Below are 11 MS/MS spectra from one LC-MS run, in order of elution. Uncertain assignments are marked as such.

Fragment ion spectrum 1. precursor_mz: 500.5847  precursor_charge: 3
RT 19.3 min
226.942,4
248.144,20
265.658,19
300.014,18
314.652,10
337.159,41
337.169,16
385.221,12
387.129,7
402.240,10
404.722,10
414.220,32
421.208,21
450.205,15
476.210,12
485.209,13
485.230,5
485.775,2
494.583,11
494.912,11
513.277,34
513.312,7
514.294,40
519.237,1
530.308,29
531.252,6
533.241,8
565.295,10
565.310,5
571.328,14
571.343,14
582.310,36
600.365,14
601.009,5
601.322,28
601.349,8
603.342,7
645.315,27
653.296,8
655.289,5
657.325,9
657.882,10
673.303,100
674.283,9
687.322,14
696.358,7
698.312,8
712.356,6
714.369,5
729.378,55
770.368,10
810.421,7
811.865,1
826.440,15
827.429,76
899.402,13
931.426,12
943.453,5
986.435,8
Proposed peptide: RLDQC[Carbamidomethyl]PESPLQ[Deamidated]R
Reliability: very likely
Explained peaks: b5^2 (337.159) | b3 (385.221) | y7^2 (414.220) | b7^2 (450.205) | b8-NH3^2 (485.209) | y8-H2O^2 (485.230) | precursor-H2O^3 (494.583) | precursor-NH3^3 (494.912) | b4 (513.277) | y4 (514.294) | b9-H2O^2 (533.241) | y5 (601.322) | a5 (645.315) | b5-H2O (655.289) | b5 (673.303) | y6-H2O (712.356) | b6 (770.368) | y7 (827.429) | b7 (899.402) | b8 (986.435)

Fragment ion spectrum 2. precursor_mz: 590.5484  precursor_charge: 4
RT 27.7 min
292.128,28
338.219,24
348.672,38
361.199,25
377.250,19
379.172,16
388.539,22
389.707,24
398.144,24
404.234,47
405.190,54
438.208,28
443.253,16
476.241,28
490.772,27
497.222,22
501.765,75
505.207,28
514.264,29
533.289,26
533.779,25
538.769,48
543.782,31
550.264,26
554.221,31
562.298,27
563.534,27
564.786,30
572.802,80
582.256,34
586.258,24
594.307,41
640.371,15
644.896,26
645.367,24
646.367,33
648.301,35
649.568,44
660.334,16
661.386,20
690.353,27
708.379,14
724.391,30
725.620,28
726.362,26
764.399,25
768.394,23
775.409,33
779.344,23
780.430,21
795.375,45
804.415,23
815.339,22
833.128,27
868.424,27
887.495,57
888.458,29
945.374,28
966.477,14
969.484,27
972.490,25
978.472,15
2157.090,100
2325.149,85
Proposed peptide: unassigned

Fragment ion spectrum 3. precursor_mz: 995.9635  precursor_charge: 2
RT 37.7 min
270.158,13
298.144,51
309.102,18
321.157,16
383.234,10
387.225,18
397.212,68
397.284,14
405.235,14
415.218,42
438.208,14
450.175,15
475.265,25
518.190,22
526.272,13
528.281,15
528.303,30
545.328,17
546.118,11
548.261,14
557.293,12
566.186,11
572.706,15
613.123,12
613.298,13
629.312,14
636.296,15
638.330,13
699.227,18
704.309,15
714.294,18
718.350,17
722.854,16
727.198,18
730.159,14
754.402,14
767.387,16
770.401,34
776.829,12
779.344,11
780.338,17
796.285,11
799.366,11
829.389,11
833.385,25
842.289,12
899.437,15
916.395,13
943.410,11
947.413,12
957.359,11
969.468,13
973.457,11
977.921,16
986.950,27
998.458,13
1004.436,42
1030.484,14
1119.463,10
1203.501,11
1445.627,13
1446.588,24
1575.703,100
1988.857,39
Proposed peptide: DVTVLQNTDGNN[Deamidated]NEAWAK as its M+1 isotope
Reliability: very likely
Explained peaks: b3-H2O (298.144) | a4 (387.225) | b4-H2O (397.212) | b4 (415.218) | y4 (475.265) | b5 (528.303) | y6 (718.350) | b7 (770.401) | y14-H2O^2 (779.344) | y15-NH3^2 (829.389) | y7 (833.385) | y8 (947.413) | precursor-NH3^2 (986.950) | y9 (1004.436) | y10 (1119.463) | y11-NH3 (1203.501) | y14 (1575.703)

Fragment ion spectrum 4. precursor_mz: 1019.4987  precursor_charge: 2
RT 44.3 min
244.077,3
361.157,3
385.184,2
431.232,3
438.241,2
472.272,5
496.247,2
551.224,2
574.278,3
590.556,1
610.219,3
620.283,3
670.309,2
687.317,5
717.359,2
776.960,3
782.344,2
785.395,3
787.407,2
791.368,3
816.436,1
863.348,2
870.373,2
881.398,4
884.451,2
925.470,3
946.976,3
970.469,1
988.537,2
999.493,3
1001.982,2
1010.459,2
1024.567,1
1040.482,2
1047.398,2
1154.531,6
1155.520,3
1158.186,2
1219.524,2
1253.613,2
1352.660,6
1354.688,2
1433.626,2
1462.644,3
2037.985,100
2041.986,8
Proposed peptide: PEVTC[Carbamidomethyl]VVVDVSHEDPEVK
Reliability: likely
Explained peaks: y4 (472.272) | y13-H2O^2 (717.359) | b7 (785.395) | b8 (884.451) | b9 (999.493) | y10 (1154.531) | y11 (1253.613) | y12 (1352.660) | precursor (2037.985)

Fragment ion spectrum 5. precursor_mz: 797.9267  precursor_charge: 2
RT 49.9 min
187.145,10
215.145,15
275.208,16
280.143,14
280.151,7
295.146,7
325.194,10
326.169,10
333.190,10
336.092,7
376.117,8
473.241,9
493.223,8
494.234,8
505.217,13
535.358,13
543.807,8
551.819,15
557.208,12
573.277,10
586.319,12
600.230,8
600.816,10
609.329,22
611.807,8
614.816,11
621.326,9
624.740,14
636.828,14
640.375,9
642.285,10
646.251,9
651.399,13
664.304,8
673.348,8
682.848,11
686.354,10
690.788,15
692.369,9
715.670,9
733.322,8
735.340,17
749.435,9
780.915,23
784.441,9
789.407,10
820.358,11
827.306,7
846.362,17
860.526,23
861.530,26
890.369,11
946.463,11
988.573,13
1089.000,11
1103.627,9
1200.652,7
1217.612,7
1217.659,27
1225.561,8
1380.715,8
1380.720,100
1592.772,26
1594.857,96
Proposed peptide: TLYN[Deamidated]NQPIDFLKK
Reliability: likely
Other possibilities: TLYNN[Deamidated]QPIDFLKK [long shot]
These differ only in where the modification sits.
Explained peaks (best match): a2 (187.145) | y2 (275.208) | internal PID (326.169) | internal PIDF (473.241) | b4 (493.223) | y4 (535.358) | y9^2 (551.819) | y10-NH3^2 (600.816) | y10^2 (609.329) | b6 (735.340) | precursor-NH3^2 (789.407) | y7 (860.526) | y8 (988.573) | y10 (1217.659) | y11 (1380.715) | precursor (1594.857)

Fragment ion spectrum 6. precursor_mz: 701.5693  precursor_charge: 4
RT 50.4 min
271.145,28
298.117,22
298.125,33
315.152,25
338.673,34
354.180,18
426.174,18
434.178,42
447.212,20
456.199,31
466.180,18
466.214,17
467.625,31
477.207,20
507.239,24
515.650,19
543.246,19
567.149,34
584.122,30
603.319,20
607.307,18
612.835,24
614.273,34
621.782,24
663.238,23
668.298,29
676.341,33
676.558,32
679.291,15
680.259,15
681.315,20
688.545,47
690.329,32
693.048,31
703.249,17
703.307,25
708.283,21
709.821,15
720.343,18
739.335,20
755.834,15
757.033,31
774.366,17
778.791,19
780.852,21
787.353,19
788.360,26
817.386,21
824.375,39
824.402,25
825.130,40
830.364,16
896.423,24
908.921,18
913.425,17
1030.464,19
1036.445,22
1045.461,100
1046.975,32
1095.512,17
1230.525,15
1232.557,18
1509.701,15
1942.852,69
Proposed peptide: no peptide assigned

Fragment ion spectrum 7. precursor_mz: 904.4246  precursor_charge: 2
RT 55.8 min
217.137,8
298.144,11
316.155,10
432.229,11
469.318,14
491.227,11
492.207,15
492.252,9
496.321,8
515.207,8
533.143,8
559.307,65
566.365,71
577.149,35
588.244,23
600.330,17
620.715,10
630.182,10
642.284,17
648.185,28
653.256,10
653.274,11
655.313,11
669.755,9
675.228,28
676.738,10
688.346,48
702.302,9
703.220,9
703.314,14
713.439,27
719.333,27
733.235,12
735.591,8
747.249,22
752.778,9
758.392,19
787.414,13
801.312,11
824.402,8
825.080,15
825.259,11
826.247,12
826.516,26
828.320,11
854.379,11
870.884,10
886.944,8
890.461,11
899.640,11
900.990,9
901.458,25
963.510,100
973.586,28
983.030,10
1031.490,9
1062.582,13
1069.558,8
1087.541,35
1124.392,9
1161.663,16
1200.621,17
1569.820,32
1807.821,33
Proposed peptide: EYAQN[Deamidated]IWNVEPSDLK as its M+1 isotope
Reliability: very likely
Explained peaks: b4 (492.207) | y5 (559.307) | y6 (688.346) | b6-H2O (702.302) | y7 (787.414) | y8 (901.458) | y9 (1087.541) | y10 (1200.621)

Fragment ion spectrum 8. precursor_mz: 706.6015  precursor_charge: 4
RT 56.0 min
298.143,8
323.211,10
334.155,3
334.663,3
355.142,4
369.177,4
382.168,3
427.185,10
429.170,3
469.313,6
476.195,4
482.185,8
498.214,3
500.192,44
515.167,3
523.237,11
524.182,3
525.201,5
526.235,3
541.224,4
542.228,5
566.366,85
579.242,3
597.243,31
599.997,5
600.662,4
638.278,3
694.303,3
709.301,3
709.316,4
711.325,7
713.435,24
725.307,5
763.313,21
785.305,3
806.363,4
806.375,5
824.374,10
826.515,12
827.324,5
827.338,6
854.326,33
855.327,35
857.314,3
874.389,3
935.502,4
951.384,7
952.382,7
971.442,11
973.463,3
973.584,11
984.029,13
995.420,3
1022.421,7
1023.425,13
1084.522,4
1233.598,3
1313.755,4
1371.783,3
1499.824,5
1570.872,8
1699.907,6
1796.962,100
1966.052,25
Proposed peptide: no peptide assigned

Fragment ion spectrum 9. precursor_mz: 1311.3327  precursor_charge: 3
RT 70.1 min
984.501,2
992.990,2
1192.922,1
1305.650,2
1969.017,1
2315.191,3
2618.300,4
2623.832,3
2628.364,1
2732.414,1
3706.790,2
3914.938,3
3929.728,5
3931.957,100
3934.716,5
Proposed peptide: ILQGNENGNFIISTDPNTNEGVLC[Carbamidomethyl]VVKPLNYEVNR as its M+1 isotope
Reliability: toss-up
Other possibilities: ILQGNEN[Deamidated]GNFIISTDPNTNEGVLC[Carbamidomethyl]VVKPLNYEVNR [long shot]
Explained peaks (best match): y32^3 (1192.922) | y20 (2315.191) | y23 (2618.300)

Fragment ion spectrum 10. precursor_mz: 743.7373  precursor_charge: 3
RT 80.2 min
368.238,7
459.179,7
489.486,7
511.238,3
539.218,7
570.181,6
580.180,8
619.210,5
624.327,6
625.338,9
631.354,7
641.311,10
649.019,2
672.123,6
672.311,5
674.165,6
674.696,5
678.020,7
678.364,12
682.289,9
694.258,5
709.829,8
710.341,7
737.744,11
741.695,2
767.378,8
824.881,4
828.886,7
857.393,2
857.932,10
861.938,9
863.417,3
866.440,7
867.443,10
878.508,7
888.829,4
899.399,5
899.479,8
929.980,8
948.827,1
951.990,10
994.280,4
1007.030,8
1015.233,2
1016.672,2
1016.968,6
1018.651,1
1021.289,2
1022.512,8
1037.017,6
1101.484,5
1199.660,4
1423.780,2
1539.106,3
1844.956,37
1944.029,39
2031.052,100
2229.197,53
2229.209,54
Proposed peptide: no reliable match

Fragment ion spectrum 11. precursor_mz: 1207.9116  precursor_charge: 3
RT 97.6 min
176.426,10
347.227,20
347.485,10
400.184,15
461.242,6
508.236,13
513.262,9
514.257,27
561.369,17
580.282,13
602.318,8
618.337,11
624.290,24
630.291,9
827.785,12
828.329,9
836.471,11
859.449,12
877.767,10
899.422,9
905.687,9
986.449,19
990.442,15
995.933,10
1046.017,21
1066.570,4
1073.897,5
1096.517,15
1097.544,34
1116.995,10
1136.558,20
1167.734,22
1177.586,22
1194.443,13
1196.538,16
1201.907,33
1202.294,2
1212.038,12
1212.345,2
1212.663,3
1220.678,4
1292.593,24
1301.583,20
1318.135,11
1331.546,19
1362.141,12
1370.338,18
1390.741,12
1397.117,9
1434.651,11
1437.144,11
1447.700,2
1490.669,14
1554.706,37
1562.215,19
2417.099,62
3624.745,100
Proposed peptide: VDNALQSGNSQESVTEQ[Deamidated]DSKDSTYSLSSTLTLSK as its M+1 isotope
Reliability: likely
Other possibilities: VDNALQSGNSQ[Deamidated]ESVTEQDSKDSTYSLSSTLTLSK as its M+1 isotope [long shot]
Explained peaks (best match): y3 (347.227) | b4 (400.184) | b5 (513.262) | y5 (561.369) | b6-NH3 (624.290) | y8 (836.471) | y16^2 (859.449) | b9 (899.422) | b10 (986.449) | y19^2 (1046.017) | y20^2 (1096.517) | precursor-NH3^3 (1201.907) | y24^2 (1318.135) | y28^2 (1490.669) | y29^2 (1554.706)

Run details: Enzyme used for proteolysis: trypsin. Acquisition instrument: Q Exactive.